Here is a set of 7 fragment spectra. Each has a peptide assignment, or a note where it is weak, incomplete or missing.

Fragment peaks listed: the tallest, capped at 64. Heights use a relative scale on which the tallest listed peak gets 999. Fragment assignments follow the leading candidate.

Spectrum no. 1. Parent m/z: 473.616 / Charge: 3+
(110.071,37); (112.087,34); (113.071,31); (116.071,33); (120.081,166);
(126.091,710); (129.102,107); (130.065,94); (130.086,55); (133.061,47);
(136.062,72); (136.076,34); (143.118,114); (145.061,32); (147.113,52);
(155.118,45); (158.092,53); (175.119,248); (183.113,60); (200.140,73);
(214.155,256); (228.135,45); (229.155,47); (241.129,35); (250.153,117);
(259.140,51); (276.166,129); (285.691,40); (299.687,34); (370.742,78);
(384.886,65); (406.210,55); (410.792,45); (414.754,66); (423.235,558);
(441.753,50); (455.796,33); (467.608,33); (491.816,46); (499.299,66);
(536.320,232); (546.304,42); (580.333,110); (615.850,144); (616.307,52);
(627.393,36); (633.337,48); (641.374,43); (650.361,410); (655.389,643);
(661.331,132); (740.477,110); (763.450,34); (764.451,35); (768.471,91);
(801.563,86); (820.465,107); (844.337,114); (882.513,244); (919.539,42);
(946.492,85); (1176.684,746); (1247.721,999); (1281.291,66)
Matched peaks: -
What it could be: none found

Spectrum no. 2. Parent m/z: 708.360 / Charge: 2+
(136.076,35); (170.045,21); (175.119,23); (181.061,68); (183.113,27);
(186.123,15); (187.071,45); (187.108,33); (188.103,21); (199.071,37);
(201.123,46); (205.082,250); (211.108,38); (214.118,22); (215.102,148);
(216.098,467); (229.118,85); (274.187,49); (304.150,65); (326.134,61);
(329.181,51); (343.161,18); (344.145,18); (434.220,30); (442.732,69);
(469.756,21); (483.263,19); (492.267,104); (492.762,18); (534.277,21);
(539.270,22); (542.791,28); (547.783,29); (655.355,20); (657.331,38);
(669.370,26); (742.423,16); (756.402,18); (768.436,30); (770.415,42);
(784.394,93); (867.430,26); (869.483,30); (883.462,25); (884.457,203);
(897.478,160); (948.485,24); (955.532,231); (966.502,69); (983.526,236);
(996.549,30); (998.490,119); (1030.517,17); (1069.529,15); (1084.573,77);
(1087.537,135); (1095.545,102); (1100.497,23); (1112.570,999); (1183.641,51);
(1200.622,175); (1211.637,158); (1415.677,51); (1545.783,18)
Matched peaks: 205.082: y2+ +DA; 304.150: y3+ +V; 1030.517: y9+; 1087.537: y10+ +G; 1200.622: y11+ +L; 216.098: b2+ +SQ; 329.181: b3+ +L; 657.331: b6+ +GDR; 770.415: b7+ +L; 884.457: b8+ +N; 442.732: b8++; 983.526: b9+ +V; 492.267: b9++; 1112.570: b10+ +E; 1211.637: b11+ +V; 187.071: y2-H2O+; 897.478: y8-H2O+; 1069.529: y10-H2O+; 199.071: b2-NH3+; 867.430: b8-NH3+; 434.220: b8-NH3++; 966.502: b9-NH3+; 483.263: b9-H2O++; 1095.545: b10-NH3+; 547.783: b10-H2O++; 188.103: a2+; 742.423: a7+; 955.532: a9+; 1084.573: a10+; 1183.641: a11+; 186.123: NV-CO internal; 187.108: VD-CO internal; 201.123: VE-CO internal; 211.108: VE-H2O internal; 214.118: NV internal; 215.102: VD internal; 229.118: VE internal; 326.134: EVD-H2O internal; 343.161: NVE internal; 344.145: EVD internal
What it could be:
#1 SQLGDRLNVEVDA | 0.99
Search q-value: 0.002

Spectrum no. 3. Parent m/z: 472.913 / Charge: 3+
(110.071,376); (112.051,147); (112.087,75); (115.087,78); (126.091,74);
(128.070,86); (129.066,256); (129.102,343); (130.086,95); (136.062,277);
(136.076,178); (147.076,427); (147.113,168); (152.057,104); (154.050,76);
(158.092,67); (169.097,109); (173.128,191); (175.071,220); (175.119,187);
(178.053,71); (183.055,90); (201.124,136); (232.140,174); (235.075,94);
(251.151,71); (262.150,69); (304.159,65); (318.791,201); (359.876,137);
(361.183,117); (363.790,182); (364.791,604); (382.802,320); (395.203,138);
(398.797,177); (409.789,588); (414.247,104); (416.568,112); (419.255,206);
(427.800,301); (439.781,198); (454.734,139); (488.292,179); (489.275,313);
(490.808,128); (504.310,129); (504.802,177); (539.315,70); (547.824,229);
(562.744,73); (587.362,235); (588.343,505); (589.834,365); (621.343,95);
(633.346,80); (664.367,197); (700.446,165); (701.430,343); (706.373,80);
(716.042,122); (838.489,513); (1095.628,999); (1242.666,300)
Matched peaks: 175.119: y1+ +R; 232.140: y2+ +G; 361.183: y3+ +Q(deam); 489.275: y4+ +K; 588.343: y5+ +V; 701.430: y6+ +L; 838.489: y7+ +H; 504.802: y9++ +GL; 1095.628: y10+ +S; 1242.666: y11+ +M(ox); 175.071: b2+ +SS; 158.092: y1-NH3+; 539.315: y10-H2O++; 147.076: a2+; 395.203: SGLH internal; 110.071: H immonium; 112.087: R-NH3 immonium
What it could be:
#1 SSM(ox)SGLHLVKQ(deam)GR | 0.98
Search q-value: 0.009

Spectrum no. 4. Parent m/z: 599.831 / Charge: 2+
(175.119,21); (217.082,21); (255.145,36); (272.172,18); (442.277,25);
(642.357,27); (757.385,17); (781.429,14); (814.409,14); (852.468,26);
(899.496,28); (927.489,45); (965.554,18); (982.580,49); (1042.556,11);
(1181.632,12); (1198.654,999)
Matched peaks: 175.119: y1+ +R; 272.172: y2+ +P; 442.277: y4+ +GI; 642.357: y6+ +AE; 982.580: y9+ +LAR; 217.082: b2+ +SE; 757.385: b7+; 814.409: b8+ +G; 927.489: b9+ +I; 255.145: y2-NH3+; 781.429: y7-NH3+; 852.468: y8-NH3+; 965.554: y9-NH3+; 899.496: a9+; 1198.654: prec+
What it could be:
#1 SELARAEGIPR | 0.99
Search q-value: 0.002

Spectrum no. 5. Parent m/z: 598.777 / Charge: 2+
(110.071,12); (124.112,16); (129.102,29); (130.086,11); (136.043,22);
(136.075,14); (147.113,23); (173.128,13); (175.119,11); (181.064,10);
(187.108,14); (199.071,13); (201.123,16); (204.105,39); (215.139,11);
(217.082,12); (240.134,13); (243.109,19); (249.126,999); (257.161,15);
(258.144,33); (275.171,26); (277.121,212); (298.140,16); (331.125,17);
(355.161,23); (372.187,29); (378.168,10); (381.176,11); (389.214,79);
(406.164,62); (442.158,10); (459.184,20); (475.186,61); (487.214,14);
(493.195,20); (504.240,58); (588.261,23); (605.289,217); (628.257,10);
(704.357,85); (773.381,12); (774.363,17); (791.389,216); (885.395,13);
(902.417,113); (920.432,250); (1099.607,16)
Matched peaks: 147.113: y1+ +K; 275.171: y2+ +Q; 389.214: y3+ +N; 504.240: y4+ +D; 605.289: y5+ +T; 704.357: y6+ +V; 791.389: y7+ +S; 920.432: y8+ +E; 277.121: b2+ +M(diox)I; 406.164: b3+ +E; 493.195: b4+ +S; 129.102: y1-H2O+; 130.086: y1-NH3+; 257.161: y2-H2O+; 258.144: y2-NH3+; 372.187: y3-NH3+; 487.214: y4-NH3+; 588.261: y5-NH3+; 773.381: y7-H2O+; 774.363: y7-NH3+; 902.417: y8-H2O+; 475.186: b4-H2O+; 136.043: a1+; 249.126: a2+; 378.168: a3+; 173.128: VT-CO internal; 187.108: SV internal; 199.071: ES-H2O internal; 201.123: VT internal; 217.082: ES internal; 243.109: NQ internal; 331.125: TDN internal; 459.184: TDNQ internal
What it could be:
#1 M(diox)IESVTDNQK | 0.85
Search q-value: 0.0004

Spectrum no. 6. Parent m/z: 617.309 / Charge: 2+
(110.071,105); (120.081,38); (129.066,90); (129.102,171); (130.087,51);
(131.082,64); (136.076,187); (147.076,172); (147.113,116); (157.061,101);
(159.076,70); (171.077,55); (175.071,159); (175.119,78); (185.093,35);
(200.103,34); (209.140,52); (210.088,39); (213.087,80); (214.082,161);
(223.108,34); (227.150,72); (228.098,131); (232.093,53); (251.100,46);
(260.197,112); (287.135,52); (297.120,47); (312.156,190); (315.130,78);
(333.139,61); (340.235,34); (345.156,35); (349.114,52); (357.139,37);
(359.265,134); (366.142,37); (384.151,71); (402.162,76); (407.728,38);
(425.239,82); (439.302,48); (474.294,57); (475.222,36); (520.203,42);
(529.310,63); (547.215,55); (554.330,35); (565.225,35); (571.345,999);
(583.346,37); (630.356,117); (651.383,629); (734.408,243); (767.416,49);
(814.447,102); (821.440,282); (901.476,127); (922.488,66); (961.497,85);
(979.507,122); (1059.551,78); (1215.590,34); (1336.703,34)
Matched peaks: 147.113: y1+ +K; 901.476: y9+; 159.076: b2+ +AS; 333.139: b4+ +SS; 129.102: y1-H2O+; 130.087: y1-NH3+; 228.098: b3-H2O+; 315.130: b4-H2O+; 131.082: a2+
What it could be:
#1 ASSSGTATNRPGK | 0.40

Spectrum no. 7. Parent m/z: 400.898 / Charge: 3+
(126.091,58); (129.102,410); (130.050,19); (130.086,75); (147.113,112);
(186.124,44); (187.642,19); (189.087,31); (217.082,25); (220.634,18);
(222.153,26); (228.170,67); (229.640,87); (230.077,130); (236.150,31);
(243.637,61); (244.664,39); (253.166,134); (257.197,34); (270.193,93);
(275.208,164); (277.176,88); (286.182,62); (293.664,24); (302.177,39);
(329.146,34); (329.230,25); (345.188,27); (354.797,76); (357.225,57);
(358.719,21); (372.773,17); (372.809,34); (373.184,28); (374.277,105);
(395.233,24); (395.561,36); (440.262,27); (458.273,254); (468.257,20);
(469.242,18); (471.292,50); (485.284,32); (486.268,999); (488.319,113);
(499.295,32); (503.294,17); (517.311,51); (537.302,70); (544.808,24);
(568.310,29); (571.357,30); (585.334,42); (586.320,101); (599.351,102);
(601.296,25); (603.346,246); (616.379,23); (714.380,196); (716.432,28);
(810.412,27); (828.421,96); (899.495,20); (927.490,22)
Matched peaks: -
What it could be: unknown

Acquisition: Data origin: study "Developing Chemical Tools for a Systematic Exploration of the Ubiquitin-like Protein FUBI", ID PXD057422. Species of origin: Homo sapiens. The sample was digested using trypsin. The data come from Orbitrap Exploris 480. Fragment peaks have been charge-reduced to 1+ wherever their charge could be determined.